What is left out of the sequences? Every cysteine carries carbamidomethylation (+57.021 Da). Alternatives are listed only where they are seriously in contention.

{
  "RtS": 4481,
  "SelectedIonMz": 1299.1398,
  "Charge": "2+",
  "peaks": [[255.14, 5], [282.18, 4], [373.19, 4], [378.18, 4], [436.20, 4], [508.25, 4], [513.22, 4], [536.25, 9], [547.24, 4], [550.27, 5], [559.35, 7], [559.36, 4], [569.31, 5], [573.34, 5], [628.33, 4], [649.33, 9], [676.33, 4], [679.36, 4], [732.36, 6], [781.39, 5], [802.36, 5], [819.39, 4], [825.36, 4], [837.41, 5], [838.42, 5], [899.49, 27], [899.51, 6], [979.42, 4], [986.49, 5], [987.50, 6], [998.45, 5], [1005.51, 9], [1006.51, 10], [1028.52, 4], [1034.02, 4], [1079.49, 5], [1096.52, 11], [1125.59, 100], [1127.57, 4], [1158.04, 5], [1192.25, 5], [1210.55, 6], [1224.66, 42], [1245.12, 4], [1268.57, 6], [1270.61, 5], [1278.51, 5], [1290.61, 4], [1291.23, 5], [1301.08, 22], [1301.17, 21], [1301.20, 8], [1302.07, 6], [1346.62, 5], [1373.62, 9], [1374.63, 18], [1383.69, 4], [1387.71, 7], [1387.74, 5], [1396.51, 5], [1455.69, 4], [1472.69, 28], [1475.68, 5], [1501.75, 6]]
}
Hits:
1. VCLYLTSCVNYVPEPENSALLR 99%
Mods: only the fixed ones
Elemental formula: C114H181N29O36S2
Monoisotopic mass: 2596.2665 Da
Precursor mass error: -0.6 ppm
Cleavages seen: 11 of 21
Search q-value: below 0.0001
Protein: 26S proteasome non-ATPase regulatory subunit 2 (PSMD2, Q13200)
Species: Homo sapiens
Observed mass: 2596.265 Da
Fragment annotation: b3 373.19, b4 536.25, y5 559.36, b5 649.33, b6-H2O 732.36, b7-H2O 819.39, b7 837.41, y8 899.49, b8-H2O 979.42, y9 1028.52, b9 1096.52, y10 1125.59, b10 1210.55, y11 1224.66, prec-NH3^2+ 1290.61, b11 1373.62, y12 1387.71, b12-NH3 1455.69, b12 1472.69, y13 1501.75

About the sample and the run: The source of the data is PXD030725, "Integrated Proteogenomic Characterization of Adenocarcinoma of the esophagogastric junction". The sample was prepared from Homo sapiens. Tissue ground under liquid nitrogen, lysed, TCA precipitated, trypsin digested; phosphopeptides enriched by IMAC; nanoElute reversed-phase gradient, timsTOF Pro in PASEF mode. enzyme=trypsin.